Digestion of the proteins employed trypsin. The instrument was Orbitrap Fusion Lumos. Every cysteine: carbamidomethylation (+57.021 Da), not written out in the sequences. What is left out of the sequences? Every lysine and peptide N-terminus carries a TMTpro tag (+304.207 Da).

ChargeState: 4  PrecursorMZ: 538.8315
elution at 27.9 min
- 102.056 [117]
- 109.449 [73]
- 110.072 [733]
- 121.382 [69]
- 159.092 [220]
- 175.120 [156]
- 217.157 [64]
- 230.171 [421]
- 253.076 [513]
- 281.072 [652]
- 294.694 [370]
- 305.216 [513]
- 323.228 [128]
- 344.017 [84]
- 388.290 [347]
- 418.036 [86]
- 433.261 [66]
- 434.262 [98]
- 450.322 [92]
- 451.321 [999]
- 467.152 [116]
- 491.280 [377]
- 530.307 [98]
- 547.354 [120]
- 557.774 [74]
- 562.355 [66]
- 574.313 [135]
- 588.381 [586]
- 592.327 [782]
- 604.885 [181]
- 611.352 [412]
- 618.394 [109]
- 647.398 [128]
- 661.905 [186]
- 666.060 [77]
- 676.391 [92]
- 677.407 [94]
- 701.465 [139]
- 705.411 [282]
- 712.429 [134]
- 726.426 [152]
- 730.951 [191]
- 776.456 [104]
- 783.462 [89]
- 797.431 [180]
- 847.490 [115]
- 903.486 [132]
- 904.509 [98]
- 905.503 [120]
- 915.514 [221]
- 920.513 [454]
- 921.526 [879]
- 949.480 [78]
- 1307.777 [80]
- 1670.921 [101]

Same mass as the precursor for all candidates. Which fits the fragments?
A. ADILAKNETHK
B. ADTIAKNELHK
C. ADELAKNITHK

B, namely ADTIAKNELHK. b and y ions matched: 4 for A, 11 for B and 4 for C.

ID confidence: 0.99
Peaks accounted for:
451.321	y1
588.381	y2
294.694	y2^2+
701.465	y3
491.280	b2
592.327	b3
705.411	b4
776.456	b5
604.885	b6^2+
661.905	b7^2+
726.426	b8^2+
574.313	b3-H2O
618.394	AKN internal
102.056	imm. E
110.072	imm. H
305.216	whole tag